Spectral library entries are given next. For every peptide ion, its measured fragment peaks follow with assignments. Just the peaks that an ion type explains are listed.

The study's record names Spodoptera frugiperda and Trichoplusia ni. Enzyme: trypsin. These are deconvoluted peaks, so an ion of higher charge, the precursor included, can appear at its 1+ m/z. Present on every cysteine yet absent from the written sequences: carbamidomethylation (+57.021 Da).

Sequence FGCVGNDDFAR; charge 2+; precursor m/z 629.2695
120.081 81 immonium F
133.043 71 immonium C(cam)
158.092 4 y1-NH3+
175.119 27 y1+
177.102 10 a2+
190.064 3 int GC-CO
205.097 17 b2+
218.059 11 int GC
229.131 3 y2-NH3+
232.111 32 int CV-CO
235.107 19 int DF-CO
246.156 6 y2+
260.107 5 int CV
263.103 6 int DF
337.133 12 a3+
365.128 42 b3+
376.198 3 y3-NH3+
393.225 33 y3+
508.252 23 y4+
623.278 8 y5+
737.320 12 y6+
777.317 9 y7-NH3+
794.342 100 y7+
893.410 41 y8+
1053.441 8 y9+
1110.462 16 y10+
Confidence: firm

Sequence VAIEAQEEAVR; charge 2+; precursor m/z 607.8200
143.118 35 a2+
157.134 19 int AI-CO
158.093 7 y1-NH3+
171.113 55 b2+
173.092 7 int EA-CO
175.119 49 y1+
183.077 8 int EA-H2O
185.128 11 int AI
200.103 9 int AQ
201.087 9 int EA
215.139 24 int IE-CO
243.134 24 int IE
274.187 8 y2+
284.197 10 b3+
300.155 6 int EAV
314.171 12 int AIE
345.224 18 y3+
357.179 11 y6-H2O++
474.268 19 y4+
603.308 26 y5+
714.343 10 y6-NH3+
731.369 31 y6+
802.405 100 y7+
913.435 19 y8-H2O+
931.448 100 y8+
1044.532 36 y9+
1115.572 16 y10+
Confidence: firm